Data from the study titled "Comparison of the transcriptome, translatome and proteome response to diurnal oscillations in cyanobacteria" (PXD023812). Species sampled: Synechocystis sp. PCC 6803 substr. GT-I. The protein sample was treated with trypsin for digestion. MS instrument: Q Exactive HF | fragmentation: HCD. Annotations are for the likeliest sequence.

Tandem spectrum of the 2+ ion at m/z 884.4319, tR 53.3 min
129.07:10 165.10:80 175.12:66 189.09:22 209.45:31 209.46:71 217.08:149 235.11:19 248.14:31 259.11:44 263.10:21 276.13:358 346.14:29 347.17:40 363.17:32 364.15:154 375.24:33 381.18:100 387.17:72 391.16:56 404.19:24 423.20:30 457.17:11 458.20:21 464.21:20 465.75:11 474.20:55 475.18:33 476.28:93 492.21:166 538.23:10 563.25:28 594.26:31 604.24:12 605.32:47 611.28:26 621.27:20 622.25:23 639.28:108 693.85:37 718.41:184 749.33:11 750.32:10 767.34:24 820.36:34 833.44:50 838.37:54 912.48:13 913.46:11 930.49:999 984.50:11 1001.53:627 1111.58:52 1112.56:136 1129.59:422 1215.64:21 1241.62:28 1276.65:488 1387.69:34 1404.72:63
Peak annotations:
175.12,y1 +R
375.24,y3 +SL
476.28,y4 +T
605.32,y5 +E
718.41,y6 +L
833.44,y7 +D
930.49,y8 +P
465.75,y8²⁺
1001.53,y9 +A
1129.59,y10 +Q
1276.65,y11 +F
1404.72,y12 +Q
217.08,b2 +TD
364.15,b3 +F
492.21,b4 +Q
639.28,b5 +F
767.34,b6 +Q
838.37,b7 +A
912.48,y8-H2O
913.46,y8-NH3
984.50,y9-NH3
1111.58,y10-H2O
1112.56,y10-NH3
1387.69,y12-NH3
693.85,y12-H2O²⁺
346.14,b3-H2O
474.20,b4-H2O
475.18,b4-NH3
621.27,b5-H2O
622.25,b5-NH3
749.33,b6-H2O
750.32,b6-NH3
820.36,b7-H2O
189.09,a2
464.21,a4
611.28,a5
235.11,int(DF-CO)
248.14,int(FQ-CO)
263.10,int(DF)
276.13,int(FQ)
347.17,int(FQA)
391.16,int(DFQ)
404.19,int(QFQ)
423.20,int(FQF)
538.23,int(DFQF)
Top candidate: TDFQFQAPDLETSLR (0.99)
Mods: none
Chemical formula: C78H118N20O27
Theoretical neutral mass: 1766.8475 Da
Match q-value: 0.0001
From protein: Epimerase family protein slr1223 (slr1223, P73467)
Neutral mass: 1766.849 Da